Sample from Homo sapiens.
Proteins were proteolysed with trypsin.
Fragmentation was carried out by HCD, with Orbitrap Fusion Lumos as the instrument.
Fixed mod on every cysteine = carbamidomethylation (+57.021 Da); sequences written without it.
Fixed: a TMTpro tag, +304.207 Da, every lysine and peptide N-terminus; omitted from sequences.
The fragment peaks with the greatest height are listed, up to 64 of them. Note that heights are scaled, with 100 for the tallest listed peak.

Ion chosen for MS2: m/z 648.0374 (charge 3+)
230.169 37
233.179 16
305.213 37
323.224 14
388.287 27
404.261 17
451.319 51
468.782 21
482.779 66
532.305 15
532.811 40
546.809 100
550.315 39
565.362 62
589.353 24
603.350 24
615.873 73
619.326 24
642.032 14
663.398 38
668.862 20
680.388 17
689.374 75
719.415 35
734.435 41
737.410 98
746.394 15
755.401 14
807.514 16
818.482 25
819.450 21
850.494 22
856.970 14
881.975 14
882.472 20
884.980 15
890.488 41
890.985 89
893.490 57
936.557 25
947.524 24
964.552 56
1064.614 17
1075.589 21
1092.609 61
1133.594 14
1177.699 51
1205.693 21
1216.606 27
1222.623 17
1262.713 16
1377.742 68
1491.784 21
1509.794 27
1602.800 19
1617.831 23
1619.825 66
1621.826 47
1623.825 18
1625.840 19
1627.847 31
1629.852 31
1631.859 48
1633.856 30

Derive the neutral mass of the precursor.
Neutral mass = 3 × (m/z − 1.00728) = 1941.090 Da.

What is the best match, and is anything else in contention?
RFQVEQIGDNK (prob. 0.99)

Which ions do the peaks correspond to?
305.21 is cleaved tag, 451.32 is y1, 482.78 is b5^2, 546.81 is b6^2, 565.36 is y2, 603.35 is b7^2, 642.03 is precursor-18^3, 680.39 is y3, 689.37 is b9^2, 719.42 is b3-17, 737.41 is y4, 746.39 is b10^2, 818.48 is b4-17, 850.49 is y5, 936.56 is a5, 947.52 is b5-17, 964.55 is b5, 1064.61 is a6, 1075.59 is b6-17, 1092.61 is b6, 1177.70 is a7, 1205.69 is b7, 1262.71 is b8, 1377.74 is b9, 1491.78 is b10

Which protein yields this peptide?
Dystonin (DST, Q03001), residues 7294 to 7304.